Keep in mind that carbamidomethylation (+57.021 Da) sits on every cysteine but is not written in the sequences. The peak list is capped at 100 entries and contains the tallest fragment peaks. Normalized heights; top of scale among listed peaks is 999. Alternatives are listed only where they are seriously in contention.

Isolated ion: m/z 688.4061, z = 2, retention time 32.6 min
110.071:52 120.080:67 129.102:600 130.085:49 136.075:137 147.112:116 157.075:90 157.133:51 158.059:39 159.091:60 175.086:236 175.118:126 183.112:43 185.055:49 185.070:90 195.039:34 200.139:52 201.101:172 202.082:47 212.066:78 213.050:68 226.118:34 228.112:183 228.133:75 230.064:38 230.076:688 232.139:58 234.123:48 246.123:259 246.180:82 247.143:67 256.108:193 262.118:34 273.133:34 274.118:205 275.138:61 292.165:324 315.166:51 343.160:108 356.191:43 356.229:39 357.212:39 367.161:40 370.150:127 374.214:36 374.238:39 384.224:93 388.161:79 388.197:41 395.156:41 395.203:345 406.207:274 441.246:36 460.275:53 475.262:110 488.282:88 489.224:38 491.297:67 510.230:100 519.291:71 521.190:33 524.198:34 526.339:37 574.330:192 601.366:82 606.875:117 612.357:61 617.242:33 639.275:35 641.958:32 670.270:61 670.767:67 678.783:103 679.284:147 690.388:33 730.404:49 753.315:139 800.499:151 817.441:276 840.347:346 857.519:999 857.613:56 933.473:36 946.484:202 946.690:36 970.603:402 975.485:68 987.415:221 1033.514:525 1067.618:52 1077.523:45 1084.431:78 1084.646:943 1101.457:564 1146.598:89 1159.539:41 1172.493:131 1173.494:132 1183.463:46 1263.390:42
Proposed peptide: YKNIGLLVTAQR
Assignment confidence: 0.99
Could also be: none close
Modified residues: none
Formula: C62H106N18O17
Precursor mass error: -0.5 ppm
Intensity explained: 31%
Backbone bonds with an ion: 9 of 11
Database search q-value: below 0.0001
Precursor neutral mass: 1374.798 Da
Stretches of unproven order: A10-Q11
Ion assignments: {"175.118": "y1", "374.214": "y3", "475.262": "y4", "574.330": "y5", "800.499": "y7", "857.519": "y8", "970.603": "y9", "1084.646": "y10", "606.875": "y11(2+)", "292.165": "b2", "406.207": "b3", "519.291": "b4", "1067.618": "y10-17", "275.138": "b2-17", "388.197": "b3-18", "491.297": "a4", "356.229": "internal KNI", "136.075": "immonium Y"}
Probably co-isolated: DNLSESELNQVK (2+), giving y1 147.112, b2 230.076, y2 246.180, b3 343.160, y3 374.238, y4 488.282, y5 601.366, y6 730.404, y7 817.441, y8 946.484, y9 1033.514, y10 1146.598

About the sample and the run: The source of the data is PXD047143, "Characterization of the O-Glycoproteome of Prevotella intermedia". The sample was prepared from Prevotella intermedia ATCC 25611 = DSM 20706. Proteolysis: trypsin. Data were collected on Orbitrap Fusion Lumos.